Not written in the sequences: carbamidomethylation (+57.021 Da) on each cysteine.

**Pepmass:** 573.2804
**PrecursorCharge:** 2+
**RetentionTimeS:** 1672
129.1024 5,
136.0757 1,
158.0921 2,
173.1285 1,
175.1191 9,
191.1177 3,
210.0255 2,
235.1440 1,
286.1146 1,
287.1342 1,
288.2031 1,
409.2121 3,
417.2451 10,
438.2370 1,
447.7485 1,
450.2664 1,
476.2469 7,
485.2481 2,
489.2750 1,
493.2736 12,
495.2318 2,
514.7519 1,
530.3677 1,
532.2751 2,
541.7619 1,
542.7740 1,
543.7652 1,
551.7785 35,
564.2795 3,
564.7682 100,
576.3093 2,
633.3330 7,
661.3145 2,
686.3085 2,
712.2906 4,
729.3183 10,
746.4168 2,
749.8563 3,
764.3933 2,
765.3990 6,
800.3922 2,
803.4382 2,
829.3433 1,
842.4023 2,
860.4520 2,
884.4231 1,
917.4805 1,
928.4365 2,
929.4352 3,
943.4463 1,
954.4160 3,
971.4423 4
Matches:
1) [Carbamyl]-GVEREDIER (85%)
PTMs: carbamylation on the N-terminus; Formula: C45H76N16O19; Monoisotopic mass: 1144.5473 Da; Explained intensity: 59%; Bonds covered: 6 of 8; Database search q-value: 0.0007; Protein match: Elongation factor Tu (tuf, Q3ZXX3); Position in protein: 287-295; Precursor neutral mass: 1144.546 Da
Fragment annotation: 158.0921 y1-NH3; 175.1191 y1; 287.1342 y2-NH3; 409.2121 y6++; 417.2451 y3; 485.2481 b4; 514.7519 y8-NH3++; 532.2751 y4; 564.2795 prec-H2O++; 564.7682 prec-NH3++; 661.3145 y5; 712.2906 b6-NH3; 729.3183 b6; 800.3922 y6-NH3; 842.4023 b7; 929.4352 y7-NH3; 943.4463 a8; 954.4160 b8-NH3; 971.4423 b8

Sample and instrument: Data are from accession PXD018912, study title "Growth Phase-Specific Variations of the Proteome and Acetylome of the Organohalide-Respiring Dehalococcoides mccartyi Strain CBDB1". Source species: Dehalococcoides mccartyi CBDB1. The study examines how the proteome and the lysine acetylome of the organohalide-respiring bacterium Dehalococcoides mccartyi strain CBDB1 change across growth phases when it grows on 1,2,3-trichlorobenzene. Triplicate cultures were harvested in exponential and stationary phase. A second experiment also covered the inoculum and a control culture without electron acceptor, alongside transcript quantification of reductive dehalogenase genes. Urea lysis with freeze/thaw and sonication, DTT/IAA, trypsin digestion, C18 desalting; acetyl-lysine peptides enriched with PTMScan antibody beads; nanoLC C18 100 min gradient, Orbitrap Fusion or Q Exactive HF, HCD data-dependent acquisition. Sample conditions: strain: CBDB1; material: cells; medium: carbonate-buffered synthetic medium with acetate, hydrogen and 1,2,3-trichlorobenzene. For digestion, trypsin was used.